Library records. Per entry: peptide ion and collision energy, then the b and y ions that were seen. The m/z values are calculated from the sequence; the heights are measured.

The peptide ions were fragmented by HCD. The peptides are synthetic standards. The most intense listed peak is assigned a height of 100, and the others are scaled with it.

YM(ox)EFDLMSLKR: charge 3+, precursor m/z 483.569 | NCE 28
503.33 100% y4
569.80 96% y9++
643.32 68% y10++
634.37 55% y5
505.28 35% y8++
374.23 29% y6++
311.11 25% b2
862.48 24% y7
702.24 23% b5
317.69 17% y5++
747.45 17% y6
252.17 17% y4++
175.12 16% y1
416.30 15% y3
303.21 13% y2
431.74 12% y7++
1009.55 10% y8
815.33 10% b6
440.15 8% b3
587.22 4% b4
208.65 1% y3++

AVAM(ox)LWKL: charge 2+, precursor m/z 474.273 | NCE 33
171.11 100% b2
777.43 99% y6
260.20 87% y2
446.28 41% y3
559.36 32% y4
706.40 23% y5
242.15 20% b3
132.10 15% y1
389.19 10% b4
876.50 8% y7
502.27 7% b5
389.22 7% y6++
353.70 3% y5++
688.35 2% b6

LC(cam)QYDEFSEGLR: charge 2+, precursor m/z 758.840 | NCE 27
1243.56 100% y10
1115.50 86% y9
952.44 62% y8
274.12 52% b2
702.30 41% y11++
837.41 26% y7
708.37 25% y6
402.18 22% b3
561.30 21% y5
345.22 14% y3
622.28 11% y10++
474.27 8% y4
565.24 7% b4
175.12 6% y1

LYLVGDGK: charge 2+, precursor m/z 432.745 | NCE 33
588.34 100% y6
376.18 62% y4
475.25 57% y5
277.15 54% b2
204.13 44% y2
751.40 29% y7
147.11 16% y1
319.16 11% y3
390.24 6% b3
489.31 1% b4
294.67 1% y6++

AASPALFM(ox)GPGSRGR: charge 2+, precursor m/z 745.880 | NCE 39
175.12 100% y1
143.08 99% b2
398.20 66% b5
686.37 60% y7
232.14 58% y2
230.11 46% b3
327.17 42% b4
511.29 30% b6
629.35 25% y6
343.69 20% y7++
658.36 19% b7
388.24 18% y3
710.36 9% y14++
980.47 9% y9

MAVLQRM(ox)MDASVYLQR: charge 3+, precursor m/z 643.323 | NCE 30
813.91 100% y13++
863.44 97% y14++
203.08 77% b2
579.32 60% y4
898.96 58% y15++
757.37 56% y12++
302.15 36% b3
836.46 35% y7
765.43 33% y6
678.39 20% y5
693.34 20% y11++
416.26 17% y3
951.49 14% y8
546.75 13% b9++
175.12 10% y1
423.72 7% b7++
303.18 6% y2
1250.57 5% b11
1092.50 3% b9
582.27 3% b10++
415.24 3% b4
846.43 3% b7
1082.53 2% y9
977.47 2% b8
625.79 2% b11++